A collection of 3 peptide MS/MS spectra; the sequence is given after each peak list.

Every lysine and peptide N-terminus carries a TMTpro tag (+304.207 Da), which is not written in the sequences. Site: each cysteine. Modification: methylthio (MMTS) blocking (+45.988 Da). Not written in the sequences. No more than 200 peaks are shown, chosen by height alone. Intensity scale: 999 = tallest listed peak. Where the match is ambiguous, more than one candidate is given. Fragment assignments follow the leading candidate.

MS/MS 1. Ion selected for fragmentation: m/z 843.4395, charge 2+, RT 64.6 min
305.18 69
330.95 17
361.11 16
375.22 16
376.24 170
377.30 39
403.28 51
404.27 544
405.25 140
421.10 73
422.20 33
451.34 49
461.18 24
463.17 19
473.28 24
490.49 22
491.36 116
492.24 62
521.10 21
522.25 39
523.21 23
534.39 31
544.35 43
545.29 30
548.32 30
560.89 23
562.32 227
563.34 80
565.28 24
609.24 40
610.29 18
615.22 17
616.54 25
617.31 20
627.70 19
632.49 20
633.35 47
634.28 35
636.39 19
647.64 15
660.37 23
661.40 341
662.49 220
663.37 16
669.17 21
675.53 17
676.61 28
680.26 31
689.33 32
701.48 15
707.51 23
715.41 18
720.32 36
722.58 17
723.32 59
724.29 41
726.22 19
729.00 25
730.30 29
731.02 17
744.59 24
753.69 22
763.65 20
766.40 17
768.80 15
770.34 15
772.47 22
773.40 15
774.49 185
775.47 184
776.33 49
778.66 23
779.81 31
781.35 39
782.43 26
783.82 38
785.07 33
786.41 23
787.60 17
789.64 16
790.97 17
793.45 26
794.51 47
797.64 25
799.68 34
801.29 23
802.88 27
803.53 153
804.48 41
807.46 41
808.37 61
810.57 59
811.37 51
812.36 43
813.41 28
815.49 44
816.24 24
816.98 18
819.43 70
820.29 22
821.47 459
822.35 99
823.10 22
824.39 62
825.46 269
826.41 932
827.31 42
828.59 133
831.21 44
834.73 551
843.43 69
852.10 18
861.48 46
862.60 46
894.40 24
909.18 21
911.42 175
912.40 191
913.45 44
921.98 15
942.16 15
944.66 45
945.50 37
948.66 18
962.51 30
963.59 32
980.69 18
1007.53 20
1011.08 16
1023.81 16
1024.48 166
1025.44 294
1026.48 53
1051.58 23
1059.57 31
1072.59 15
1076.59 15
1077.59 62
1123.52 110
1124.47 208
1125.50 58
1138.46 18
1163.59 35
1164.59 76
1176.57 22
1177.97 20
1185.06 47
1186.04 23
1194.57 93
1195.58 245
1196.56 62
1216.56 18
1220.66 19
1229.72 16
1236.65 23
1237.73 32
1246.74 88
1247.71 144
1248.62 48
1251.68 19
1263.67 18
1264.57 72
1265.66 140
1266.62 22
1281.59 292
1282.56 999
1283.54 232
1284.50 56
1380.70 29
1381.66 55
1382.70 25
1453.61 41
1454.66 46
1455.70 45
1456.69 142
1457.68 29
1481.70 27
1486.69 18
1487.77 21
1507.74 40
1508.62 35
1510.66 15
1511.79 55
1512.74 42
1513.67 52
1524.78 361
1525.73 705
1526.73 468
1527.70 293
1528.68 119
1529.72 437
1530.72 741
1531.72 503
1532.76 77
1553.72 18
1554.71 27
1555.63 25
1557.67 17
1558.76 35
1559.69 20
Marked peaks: [(376.24, "a1"), (404.27, "b1"), (405.25, "b1 M+1"), (421.10, "y3"), (473.28, "b2-H2O"), (491.36, "b2"), (522.25, "y4"), (534.39, "a3"), (544.35, "b3-H2O"), (562.32, "b3"), (563.34, "b3 M+1"), (609.24, "y5"), (610.29, "y5 M+1"), (661.40, "b4"), (774.49, "b5"), (825.46, "y7"), (834.73, "prec-H2O++"), (861.48, "b6"), (912.40, "y8"), (913.45, "y8 M+1"), (944.66, "b7-H2O"), (962.51, "b7"), (1025.44, "y9"), (1026.48, "y9 M+1"), (1059.57, "b8-H2O"), (1077.59, "b8"), (1124.47, "y10"), (1125.50, "y10 M+1"), (1164.59, "b9"), (1195.58, "y11"), (1196.56, "y11 M+1"), (1247.71, "b10-H2O"), (1264.57, "y12-H2O"), (1265.66, "b10"), (1266.62, "b10 M+1"), (1282.56, "y12"), (1283.54, "y12 M+1"), (1511.79, "b12"), (1512.74, "b12 M+1")]
Rank 1: VSAVISTN(deam)STPCR - 85%
Mods: deamidation on N8 | Calculated mass: 1684.8449 Da | Precursor error: +11.6 ppm | Backbone bonds with an ion: 11 of 12 | Protein's organism: Homo sapiens | Order taken from the database: P11-C12

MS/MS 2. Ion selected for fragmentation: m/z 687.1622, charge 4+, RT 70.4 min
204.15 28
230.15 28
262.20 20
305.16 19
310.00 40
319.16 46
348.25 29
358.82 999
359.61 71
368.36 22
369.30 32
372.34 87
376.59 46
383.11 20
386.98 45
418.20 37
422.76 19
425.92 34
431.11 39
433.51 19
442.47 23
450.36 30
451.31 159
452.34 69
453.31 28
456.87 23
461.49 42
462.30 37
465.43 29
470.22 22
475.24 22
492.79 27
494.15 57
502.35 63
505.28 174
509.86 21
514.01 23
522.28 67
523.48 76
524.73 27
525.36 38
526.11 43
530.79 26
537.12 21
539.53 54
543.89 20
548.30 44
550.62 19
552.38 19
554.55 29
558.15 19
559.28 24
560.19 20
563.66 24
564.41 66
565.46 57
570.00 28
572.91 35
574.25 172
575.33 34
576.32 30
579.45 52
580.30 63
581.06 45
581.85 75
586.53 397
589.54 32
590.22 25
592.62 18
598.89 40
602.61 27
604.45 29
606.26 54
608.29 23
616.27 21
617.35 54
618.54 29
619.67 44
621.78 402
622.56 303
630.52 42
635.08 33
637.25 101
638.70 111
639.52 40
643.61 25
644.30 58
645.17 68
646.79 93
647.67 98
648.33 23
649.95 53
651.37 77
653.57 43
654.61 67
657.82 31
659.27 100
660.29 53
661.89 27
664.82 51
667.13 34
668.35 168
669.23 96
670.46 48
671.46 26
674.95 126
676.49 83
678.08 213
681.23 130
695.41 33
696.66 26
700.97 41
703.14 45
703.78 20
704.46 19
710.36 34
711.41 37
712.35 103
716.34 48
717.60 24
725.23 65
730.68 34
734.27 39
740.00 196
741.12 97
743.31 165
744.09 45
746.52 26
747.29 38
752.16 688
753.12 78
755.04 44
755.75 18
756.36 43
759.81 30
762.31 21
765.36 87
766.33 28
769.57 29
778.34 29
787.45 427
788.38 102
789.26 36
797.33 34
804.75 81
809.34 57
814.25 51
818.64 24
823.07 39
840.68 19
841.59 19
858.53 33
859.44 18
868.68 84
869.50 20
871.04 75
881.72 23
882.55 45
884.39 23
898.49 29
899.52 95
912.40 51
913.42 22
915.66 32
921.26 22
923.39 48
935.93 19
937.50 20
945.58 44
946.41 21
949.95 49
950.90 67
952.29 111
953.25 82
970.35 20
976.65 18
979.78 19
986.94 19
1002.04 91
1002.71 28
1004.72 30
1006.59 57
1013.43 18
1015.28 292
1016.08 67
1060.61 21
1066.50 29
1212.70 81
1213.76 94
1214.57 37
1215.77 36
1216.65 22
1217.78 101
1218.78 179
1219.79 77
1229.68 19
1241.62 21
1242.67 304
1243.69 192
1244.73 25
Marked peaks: [(358.82, "y4++"), (451.31, "y1"), (522.28, "y2"), (586.53, "b9++"), (621.78, "b10++"), (716.34, "y4"), (752.16, "y12++"), (787.45, "y13++"), (868.68, "b15++"), (1015.28, "b18++"), (1242.67, "b10"), (1243.69, "b10 M+1")]
Rank 1: TVAPVVTQAAPPTPTPPVPPAK via the M+1 peak - 99%
Mods: only the fixed ones | Calculated mass: 2743.6133 Da | Backbone bonds with an ion: 6 of 21 | Protein's organism: Homo sapiens | Order taken from the database: T1-A9, P11-T15, P16-V18

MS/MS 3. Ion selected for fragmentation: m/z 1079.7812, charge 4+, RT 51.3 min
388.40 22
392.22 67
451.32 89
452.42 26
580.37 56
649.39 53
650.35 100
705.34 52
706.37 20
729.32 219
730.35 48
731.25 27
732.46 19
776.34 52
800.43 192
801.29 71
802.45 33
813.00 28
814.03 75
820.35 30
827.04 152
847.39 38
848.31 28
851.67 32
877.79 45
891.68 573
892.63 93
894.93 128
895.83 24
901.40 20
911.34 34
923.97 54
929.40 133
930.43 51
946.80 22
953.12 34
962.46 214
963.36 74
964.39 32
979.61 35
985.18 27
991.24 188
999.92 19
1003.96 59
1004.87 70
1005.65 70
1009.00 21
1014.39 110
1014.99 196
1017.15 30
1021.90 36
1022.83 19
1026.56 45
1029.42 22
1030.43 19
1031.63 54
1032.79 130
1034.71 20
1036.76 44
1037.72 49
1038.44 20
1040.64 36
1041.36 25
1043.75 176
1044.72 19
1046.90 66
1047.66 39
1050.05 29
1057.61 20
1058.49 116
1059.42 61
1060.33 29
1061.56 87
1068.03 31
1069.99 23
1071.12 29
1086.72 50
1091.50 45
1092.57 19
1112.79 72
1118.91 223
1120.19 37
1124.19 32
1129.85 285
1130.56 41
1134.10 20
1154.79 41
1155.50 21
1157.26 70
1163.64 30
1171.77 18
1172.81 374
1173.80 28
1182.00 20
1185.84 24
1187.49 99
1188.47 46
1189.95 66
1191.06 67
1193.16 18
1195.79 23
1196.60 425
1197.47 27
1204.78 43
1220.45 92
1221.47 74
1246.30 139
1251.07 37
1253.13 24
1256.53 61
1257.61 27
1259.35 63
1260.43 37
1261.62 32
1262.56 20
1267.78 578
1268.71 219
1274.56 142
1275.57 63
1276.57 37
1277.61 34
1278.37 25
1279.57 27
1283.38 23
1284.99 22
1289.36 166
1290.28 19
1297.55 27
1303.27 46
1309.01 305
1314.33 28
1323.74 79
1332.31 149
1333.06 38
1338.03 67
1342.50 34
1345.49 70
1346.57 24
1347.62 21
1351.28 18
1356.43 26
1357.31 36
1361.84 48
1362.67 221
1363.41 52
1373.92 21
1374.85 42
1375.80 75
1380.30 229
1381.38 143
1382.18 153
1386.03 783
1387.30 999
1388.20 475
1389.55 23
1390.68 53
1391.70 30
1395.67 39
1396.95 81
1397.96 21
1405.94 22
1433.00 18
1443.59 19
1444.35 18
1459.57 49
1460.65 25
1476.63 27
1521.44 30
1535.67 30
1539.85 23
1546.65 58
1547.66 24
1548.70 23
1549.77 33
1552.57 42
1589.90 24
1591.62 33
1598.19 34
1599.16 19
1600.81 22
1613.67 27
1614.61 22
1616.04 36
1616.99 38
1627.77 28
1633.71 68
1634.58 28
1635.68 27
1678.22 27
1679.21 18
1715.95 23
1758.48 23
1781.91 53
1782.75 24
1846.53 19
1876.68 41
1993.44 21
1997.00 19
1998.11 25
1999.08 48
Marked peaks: [(392.22, "b1"), (451.32, "y1"), (452.42, "y1 M+1"), (580.37, "y2"), (705.34, "b4"), (706.37, "b4 M+1"), (729.32, "y3"), (776.34, "b5"), (800.43, "y4"), (801.29, "y4 M+1"), (827.04, "b10++"), (847.39, "b6"), (891.68, "b11++"), (894.93, "b16+++"), (929.40, "y5"), (930.43, "y5 M+1"), (962.46, "b7"), (963.36, "b7 M+1"), (991.24, "b19+++"), (1032.79, "y19+++"), (1043.75, "b21+++"), (1058.49, "y6"), (1059.42, "y6 M+1"), (1091.50, "b8"), (1092.57, "b8 M+1"), (1118.91, "y21+++"), (1129.85, "b23+++"), (1172.81, "b24+++"), (1187.49, "y7"), (1188.47, "y7 M+1"), (1196.60, "b25+++"), (1220.45, "b9 or b14++"), (1246.30, "b26+++"), (1267.78, "y17++"), (1274.56, "y8"), (1275.57, "y8 M+1"), (1289.36, "b27+++"), (1309.01, "y27+++"), (1332.31, "y18++"), (1459.57, "y10"), (1460.65, "y10 M+1"), (1546.65, "y11"), (1547.66, "y11 M+1"), (1633.71, "y12"), (1634.58, "y12 M+1"), (1781.91, "b11"), (1782.75, "b11 M+1")]
Rank 1: SPSEAADEEKEPQKNESSNASEEEACEK via the M+1 peak - 90%
Mods: only the fixed ones | Calculated mass: 4314.0898 Da | Backbone bonds with an ion: 21 of 27 | Protein's organism: Homo sapiens | Order taken from the database: P2-E4, P12-E16

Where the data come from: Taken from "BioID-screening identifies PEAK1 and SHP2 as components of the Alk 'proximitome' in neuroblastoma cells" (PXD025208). The biological material was derived from Homo sapiens. Conditions of this sample: strain: neuroblastoma cell line expressing inducible ALK-BirA*; material: cells; extract: streptavidin pull-down of biotinylated proteins. Proteins were subjected to digestion with trypsin. MS2 spectra: CID, acquired on Orbitrap Fusion Lumos. Low-resolution MS/MS; allow 0.5 m/z on fragment masses.